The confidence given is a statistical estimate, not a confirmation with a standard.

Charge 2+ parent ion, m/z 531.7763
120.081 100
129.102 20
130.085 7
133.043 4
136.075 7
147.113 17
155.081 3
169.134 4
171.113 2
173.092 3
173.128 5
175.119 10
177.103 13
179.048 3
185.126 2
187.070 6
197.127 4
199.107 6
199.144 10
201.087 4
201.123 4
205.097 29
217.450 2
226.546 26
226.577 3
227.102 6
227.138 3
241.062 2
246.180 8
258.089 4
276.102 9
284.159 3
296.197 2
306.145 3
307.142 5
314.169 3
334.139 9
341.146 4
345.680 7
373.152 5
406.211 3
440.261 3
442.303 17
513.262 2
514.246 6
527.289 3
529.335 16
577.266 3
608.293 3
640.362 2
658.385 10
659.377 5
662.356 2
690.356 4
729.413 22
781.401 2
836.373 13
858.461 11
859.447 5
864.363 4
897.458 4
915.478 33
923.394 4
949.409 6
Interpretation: FGQ[+0.9840]AESPVVK
Est. probability: 99%
Other contenders: none
Modifications: deamidation on Q3 | Molecular formula: C48H75N11O16 | Precursor mass error: -1.2 ppm | Matched intensity: 65% | Backbone bonds with an ion: 8 of 9 | Protein: Fibronectin type-III domain-containing protein (Ferpe_1845, H9UEF3) | Observed mass: 1061.538 Da
Labelled peaks: 120.081 = immonium F, 129.102 = y1-H2O, 130.085 = y1-NH3, 147.113 = y1, 169.134 = int PV-CO, 173.092 = int Q[+0.9840]A-CO, 177.103 = a2, 187.070 = int GQ[+0.9840], 197.127 = int PV, 199.144 = int VV, 201.087 = int Q[+0.9840]A, 205.097 = b2, 246.180 = y2, 284.159 = int SPV, 296.197 = int PVV, 306.145 = a3, 334.139 = b3, 442.303 = y4, 529.335 = y5, 640.362 = y6-H2O, 658.385 = y6, 729.413 = y7, 858.461 = y8, 897.458 = y9-H2O, 915.478 = y9

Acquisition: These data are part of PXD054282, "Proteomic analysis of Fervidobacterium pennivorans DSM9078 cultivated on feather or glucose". Sample source (organism): Fervidobacterium pennivorans DSM 9078. Conditions of this sample: strain: DSM 9078; genome: CP003260. Enzyme: trypsin. Tandem mass spectra were obtained on Orbitrap Exploris 480.